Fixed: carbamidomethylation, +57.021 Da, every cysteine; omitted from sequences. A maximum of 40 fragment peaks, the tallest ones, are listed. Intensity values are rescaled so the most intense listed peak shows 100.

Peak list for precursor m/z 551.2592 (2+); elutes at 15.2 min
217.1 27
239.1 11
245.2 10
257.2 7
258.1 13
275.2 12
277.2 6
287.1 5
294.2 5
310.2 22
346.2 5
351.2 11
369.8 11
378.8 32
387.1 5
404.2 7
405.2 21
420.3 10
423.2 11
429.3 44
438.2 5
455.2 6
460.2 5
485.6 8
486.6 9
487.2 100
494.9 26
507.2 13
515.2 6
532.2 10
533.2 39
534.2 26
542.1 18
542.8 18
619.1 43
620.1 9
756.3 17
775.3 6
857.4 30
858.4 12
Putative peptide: IMTHSQGGDR
Probability correct: 0.99
PTMs: none; Molecular formula: C43H72N16O16S; Error: +0.5 ppm; Share of listed intensity explained: 50%; Bond coverage: 6 of 9; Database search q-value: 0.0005; Source protein: Uncharacterized protein YfhL (yfhL, O31580); Location: 97-106; Observed mass: 1100.504 Da
Fragment matches: 429.3 -> y8²⁺ | 619.1 -> y6 | 378.8 -> y7²⁺ | 857.4 -> y8 | 217.1 -> a2 | 494.9 -> y9²⁺ | 310.2 -> y6²⁺ | 542.1 -> prec-H2O²⁺ | 756.3 -> y7 | 858.4 -> y8 isotope | 420.3 -> y8-H2O²⁺ | 532.2 -> y5 | 245.2 -> b2 | 620.1 -> y6 isotope | 404.2 -> y4 | 515.2 -> y5-NH3 | 455.2 -> a4 | 387.1 -> y4-NH3 | 346.2 -> b3

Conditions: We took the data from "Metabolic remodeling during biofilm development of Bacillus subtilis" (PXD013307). The sample was obtained from Bacillus subtilis subsp. subtilis NCIB 3610 = ATCC 6051 = DSM 10. Sample conditions: strain: NCIB 3610; material: pellicle biofilm cells; time: 28 h. The protein sample was treated with trypsin for digestion. MS2 fragmentation method: HCD. The fragment scans are low resolution (about ±0.5 m/z).